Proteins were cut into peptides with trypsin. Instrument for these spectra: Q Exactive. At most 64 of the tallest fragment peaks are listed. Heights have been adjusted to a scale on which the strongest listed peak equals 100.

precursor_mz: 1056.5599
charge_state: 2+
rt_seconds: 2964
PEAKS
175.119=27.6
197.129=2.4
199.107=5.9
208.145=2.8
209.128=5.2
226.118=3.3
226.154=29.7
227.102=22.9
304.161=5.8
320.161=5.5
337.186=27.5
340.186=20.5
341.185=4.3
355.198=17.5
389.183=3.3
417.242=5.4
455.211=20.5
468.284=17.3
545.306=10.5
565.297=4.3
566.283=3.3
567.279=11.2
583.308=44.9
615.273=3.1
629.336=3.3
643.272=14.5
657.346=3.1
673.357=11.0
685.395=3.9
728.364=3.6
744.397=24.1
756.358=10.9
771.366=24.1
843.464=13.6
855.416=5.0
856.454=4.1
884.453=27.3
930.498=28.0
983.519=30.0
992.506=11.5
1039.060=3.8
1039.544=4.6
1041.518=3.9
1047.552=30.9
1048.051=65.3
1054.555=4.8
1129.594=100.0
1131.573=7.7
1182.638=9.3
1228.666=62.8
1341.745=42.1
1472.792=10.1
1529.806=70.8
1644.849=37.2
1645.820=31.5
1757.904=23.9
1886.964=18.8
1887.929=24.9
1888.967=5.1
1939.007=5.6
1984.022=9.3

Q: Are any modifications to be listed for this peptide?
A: Nope.

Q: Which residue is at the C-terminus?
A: Arginine, symbol R.

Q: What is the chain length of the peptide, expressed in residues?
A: Peptide length = 19 residues.

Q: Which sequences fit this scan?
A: KPELDGMLVAQSVAQQLER
How sure: almost certain
Alternatives: none close

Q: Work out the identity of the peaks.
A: 1129.594 is y10, 1529.806 is y14, 1048.051 is p-17^2+, 1228.666 is y11, 583.308 is b5, 1341.745 is y12, 1644.849 is y15, 1047.552 is p-18^2+, 983.519 is b9, 226.154 is b2, 930.498 is y8, 175.119 is y1, 337.186 is b3-18, 884.453 is b8, 744.397 is y6, 771.366 is b7, 1757.904 is y16, 227.102 is int PE, 340.186 is int PEL, 455.211 is int PELD, 1886.964 is y17, 355.198 is b3, 468.284 is b4, 643.272 is int PELDGM, 843.464 is y7, 992.506 is y18^2+, 673.357 is y5, 545.306 is y4, 1472.792 is y13, 1984.022 is y18, 199.107 is int PE-28, 304.161 is y2, 417.242 is y3, 209.128 is b2-17, 1054.555 is b10, 565.297 is y10^2+, 856.454 is a8, 1041.518 is y9-17, 566.283 is b5-17, 208.145 is b2-18

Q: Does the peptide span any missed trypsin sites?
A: None.

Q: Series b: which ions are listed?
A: b2, b3, b4, b5, b7, b8, b9 and b10.

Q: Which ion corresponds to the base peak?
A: mz=1129.594; ion=y10; description=the last 10 residues (AQSVAQQLER), charge 1+

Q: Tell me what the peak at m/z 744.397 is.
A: m/z 744.397 is labelled y6, which refers to the last 6 residues (AQQLER), charge 1+.